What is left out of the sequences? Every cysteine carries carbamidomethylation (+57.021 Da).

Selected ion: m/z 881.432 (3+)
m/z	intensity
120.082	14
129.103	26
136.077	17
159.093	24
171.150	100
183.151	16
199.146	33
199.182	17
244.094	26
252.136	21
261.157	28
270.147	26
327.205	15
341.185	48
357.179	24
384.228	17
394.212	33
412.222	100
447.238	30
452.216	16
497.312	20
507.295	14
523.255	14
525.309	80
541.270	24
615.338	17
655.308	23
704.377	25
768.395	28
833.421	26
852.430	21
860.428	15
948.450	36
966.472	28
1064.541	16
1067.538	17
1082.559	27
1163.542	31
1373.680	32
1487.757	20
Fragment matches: nothing assigned
Peptide: unassigned
Observed mass: 2641.274 Da

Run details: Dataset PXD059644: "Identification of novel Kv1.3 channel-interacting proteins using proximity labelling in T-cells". Organism: Homo sapiens. The sample: strain: Jurkat clone E6-1; material: cells; medium: RPMI-1640 with 10% FBS. Protease used: trypsin. For these measurements the instrument was Q Exactive. Where isotope peaks gave a fragment's charge, it was converted to its singly charged m/z.